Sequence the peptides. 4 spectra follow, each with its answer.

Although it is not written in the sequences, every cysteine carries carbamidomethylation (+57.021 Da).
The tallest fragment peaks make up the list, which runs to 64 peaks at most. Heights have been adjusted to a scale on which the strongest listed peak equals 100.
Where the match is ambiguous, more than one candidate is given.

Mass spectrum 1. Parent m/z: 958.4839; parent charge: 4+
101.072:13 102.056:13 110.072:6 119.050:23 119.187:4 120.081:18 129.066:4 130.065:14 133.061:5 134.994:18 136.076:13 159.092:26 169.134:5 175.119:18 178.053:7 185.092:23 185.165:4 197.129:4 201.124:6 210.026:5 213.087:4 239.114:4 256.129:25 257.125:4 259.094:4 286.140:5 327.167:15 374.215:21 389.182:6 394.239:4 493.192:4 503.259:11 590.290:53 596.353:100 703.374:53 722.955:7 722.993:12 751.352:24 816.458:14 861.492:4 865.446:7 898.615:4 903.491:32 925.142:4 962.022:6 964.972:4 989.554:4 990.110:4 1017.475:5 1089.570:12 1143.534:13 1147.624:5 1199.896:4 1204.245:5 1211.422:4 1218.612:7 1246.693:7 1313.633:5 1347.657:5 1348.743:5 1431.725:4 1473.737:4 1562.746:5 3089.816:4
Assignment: (ac)-AAAALRPPAQGTVTFEDVAVNFSQEEWSLLSEAQR, probability 0.99
PTMs: acetylation on the N-terminus
Observed mass: 3829.906 Da
Fragment matches:
101.07: immonium Q
102.06: immonium E
120.08: immonium F
159.09: immonium W
175.12: y1
185.09: b2
201.12: int. TV
256.13: b3
257.13: int. AQG
259.09: int. EE
286.14: int. DVA
327.17: b4
374.22: y3
493.19: int. TFED
503.26: y4
590.29: y5
596.35: b6
703.37: y6
816.46: y7
861.49: b9
903.49: y8
989.55: b10
1089.57: y9
1147.62: b12
1218.61: y10
1246.69: b13
1347.66: y11
1562.75: y13

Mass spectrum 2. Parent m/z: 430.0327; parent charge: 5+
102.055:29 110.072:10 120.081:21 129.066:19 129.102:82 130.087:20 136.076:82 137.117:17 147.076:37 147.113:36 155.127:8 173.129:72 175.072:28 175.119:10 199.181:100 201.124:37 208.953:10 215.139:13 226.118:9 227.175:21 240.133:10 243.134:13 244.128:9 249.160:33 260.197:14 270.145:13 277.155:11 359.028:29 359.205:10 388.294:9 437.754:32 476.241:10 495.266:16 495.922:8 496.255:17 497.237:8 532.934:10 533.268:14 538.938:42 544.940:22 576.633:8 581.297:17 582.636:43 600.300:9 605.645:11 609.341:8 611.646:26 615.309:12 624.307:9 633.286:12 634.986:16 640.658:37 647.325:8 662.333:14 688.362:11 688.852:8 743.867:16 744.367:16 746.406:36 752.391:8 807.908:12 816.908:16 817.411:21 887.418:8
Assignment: IISSIEQKEEN(deam)KGGEDKLK, probability 0.98
PTMs: deamidation on N11
Observed mass: 2145.127 Da
Fragment matches:
102.06: immonium E
129.10: y1-H2O
130.09: y1-NH3
147.11: y1
199.18: a2
227.18: b2
260.20: y2
388.29: y3
437.75: y8^2
495.27: y9^2
544.94: y14^3
582.64: y15^3
611.65: y16^3
615.31: y11-H2O^2
624.31: y11^2
640.66: y17^3
688.36: y12^2
743.87: y13-NH3^2
744.37: y13-NH3^2+i
746.41: y7
752.39: y13^2
807.91: y14-H2O^2
816.91: y14^2
817.41: y14^2+i

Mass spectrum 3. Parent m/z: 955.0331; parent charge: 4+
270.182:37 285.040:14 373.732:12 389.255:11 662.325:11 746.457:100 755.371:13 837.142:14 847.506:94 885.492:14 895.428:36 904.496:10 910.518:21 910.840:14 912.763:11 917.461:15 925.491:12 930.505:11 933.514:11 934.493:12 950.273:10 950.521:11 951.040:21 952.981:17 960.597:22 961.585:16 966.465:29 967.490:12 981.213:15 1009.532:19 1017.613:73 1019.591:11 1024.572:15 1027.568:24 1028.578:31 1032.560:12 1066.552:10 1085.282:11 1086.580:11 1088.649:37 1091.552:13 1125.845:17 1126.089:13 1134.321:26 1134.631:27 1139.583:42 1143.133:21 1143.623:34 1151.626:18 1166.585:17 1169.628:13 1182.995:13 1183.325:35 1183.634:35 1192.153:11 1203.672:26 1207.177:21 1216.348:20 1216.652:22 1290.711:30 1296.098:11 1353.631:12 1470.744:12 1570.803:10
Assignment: VAVFFSNTPTRASPQLREAVLKLSDAGITPLFLTR selected as M+1, probability 0.90
PTMs: none
Observed mass: 3816.103 Da (M+1 peak)
Fragment matches:
270.18: b3
373.73: y6^2
389.26: y3
746.46: y6
847.51: y7
950.27: prec-H2O^4
950.52: prec-NH3^4
960.60: y8
1017.61: y9
1086.58: b20^2
1088.65: y10
1134.63: b21-NH3^2
1143.13: b21^2
1183.00: y32^3
1183.33: y32^3+i
1203.67: y11
1207.18: b22^2
1290.71: y12

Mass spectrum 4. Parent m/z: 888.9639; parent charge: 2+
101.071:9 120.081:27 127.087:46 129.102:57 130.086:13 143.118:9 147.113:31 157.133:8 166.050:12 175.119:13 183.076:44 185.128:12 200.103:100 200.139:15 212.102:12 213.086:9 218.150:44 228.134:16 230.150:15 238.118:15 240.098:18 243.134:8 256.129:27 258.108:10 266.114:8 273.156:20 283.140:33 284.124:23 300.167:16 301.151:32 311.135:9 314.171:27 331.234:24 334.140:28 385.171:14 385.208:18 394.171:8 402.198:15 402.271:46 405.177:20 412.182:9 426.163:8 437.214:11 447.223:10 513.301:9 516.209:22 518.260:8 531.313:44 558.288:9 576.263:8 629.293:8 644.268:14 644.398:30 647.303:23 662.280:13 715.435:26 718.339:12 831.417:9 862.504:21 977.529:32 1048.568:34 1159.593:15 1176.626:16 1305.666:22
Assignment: AQTK(carb)EQADFAIEALAK, probability 0.99
PTMs: carbamylation on K4
Observed mass: 1775.913 Da
Fragment matches:
101.07: immonium Q
120.08: immonium F
129.10: y1-H2O
130.09: y1-NH3
147.11: y1
157.13: int. AI-CO
183.08: b2-NH3
185.13: int. AI
200.10: b2
200.14: y2-H2O
218.15: y2
240.10: int. EQ-H2O
243.13: int. IE
258.11: int. EQ
273.16: a3
283.14: b3-H2O
284.12: b3-NH3
301.15: b3
314.17: int. AIE
331.23: y3
334.14: int. ADF
385.21: int. AIEA
402.20: int. TK(carb)E
402.27: y4
405.18: int. ADFA
447.22: int. DFAI
513.30: y5-H2O
531.31: y5
644.40: y6
715.44: y7
862.50: y8
977.53: y9
1048.57: y10
1159.59: y11-NH3
1176.63: y11
1305.67: y12

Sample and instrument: The sample was sourced from Homo sapiens. The proteins underwent trypsin digestion. MS/MS fragmentation: HCD.